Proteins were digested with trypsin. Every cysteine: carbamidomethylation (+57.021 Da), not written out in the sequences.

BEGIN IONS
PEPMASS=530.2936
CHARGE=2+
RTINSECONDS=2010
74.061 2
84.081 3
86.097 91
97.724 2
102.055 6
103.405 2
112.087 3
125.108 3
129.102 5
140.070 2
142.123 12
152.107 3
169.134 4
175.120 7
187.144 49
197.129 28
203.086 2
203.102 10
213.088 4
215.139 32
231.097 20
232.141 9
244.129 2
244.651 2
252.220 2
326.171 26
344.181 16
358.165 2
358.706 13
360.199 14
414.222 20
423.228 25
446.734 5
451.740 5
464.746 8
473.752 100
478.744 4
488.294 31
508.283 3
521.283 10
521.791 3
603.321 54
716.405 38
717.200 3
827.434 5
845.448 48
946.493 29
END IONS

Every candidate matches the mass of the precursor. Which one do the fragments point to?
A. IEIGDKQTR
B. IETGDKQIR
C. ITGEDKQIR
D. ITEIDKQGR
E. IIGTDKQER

D - ITEIDKQGR. For the b and y ions, the match counts are 3 for A, 6 for B, 6 for C, 14 for D and 3 for E.

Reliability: almost certain, 99%
Fragment annotation:
  74.061 T immonium
  84.081 K-NH3 immonium
  86.097 L/I immonium
  102.055 E immonium
  112.087 R-NH3 immonium
  175.120 y_1
  187.144 a_2
  197.129 b_2-H2O
  203.102 int(TE-CO)
  213.088 int(TE-H2O)
  215.139 b_2
  231.097 int(TE)
  232.141 y_2
  244.129 int(DK)
  244.651 y_4^2
  326.171 b_3-H2O
  344.181 b_3
  358.706 y_6^2
  360.199 y_3
  414.222 y_7-H2O^2
  423.228 y_7^2
  464.746 y_8-H2O^2
  473.752 y_8^2
  488.294 y_4
  603.321 y_5
  716.405 y_6
  827.434 y_7-H2O
  845.448 y_7
  946.493 y_8